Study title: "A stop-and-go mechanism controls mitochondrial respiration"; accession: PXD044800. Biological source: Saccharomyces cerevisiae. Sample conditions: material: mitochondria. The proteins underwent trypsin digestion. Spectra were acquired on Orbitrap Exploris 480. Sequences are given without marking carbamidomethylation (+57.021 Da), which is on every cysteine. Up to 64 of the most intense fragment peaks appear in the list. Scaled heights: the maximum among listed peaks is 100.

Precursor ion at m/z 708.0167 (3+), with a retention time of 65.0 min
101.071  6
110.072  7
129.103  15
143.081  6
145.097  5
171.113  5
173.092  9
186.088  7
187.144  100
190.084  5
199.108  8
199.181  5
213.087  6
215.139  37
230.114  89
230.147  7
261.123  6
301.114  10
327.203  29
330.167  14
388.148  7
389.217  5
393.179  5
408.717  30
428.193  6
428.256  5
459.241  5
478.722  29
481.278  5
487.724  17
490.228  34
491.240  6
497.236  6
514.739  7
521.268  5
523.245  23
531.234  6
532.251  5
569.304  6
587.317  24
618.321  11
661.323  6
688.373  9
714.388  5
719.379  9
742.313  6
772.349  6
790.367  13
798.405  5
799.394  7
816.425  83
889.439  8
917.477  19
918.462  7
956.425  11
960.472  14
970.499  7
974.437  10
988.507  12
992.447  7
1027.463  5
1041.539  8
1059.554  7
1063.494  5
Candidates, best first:
1. TLDGQSSTTTAAATPTKPYPN (confidence 0.99)
PTMs: none; Molecular formula: C90H144N24O35; Error: +2.7 ppm; Bonds covered: 13 of 20; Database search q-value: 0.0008; Protein's organism: Saccharomyces cerevisiae; Neutral mass: 2121.028 Da; Specificity: one end was not made by the enzyme; Order not shown by the fragments: T1-L2, G4-T8, P20-N21
Peak assignments:
101.071	immonium Q
143.081	AA internal
145.097	TA-CO internal
171.113	TP-CO internal
173.092	TA internal
186.088	GQ internal
187.144	a2
199.108	TP internal
213.087	y2-NH3
215.139	b2
230.114	y2
261.123	PY internal
301.114	DGQ internal
327.203	PTK internal
330.167	b3
388.148	DGQS internal
389.217	KPY internal
393.179	y3
408.717	y7^2+
459.241	y8^2+
490.228	y4
497.236	b5-H2O
521.268	y10-H2O^2+
587.317	PTKPY internal
618.321	y5
719.379	y6
772.349	b8-H2O
790.367	b8
798.405	y7-H2O
799.394	y7-NH3
816.425	y7
917.477	y8
970.499	y9-H2O
974.437	b10-H2O
988.507	y9
992.447	b10
1041.539	y10-H2O
1059.554	y10
1063.494	b11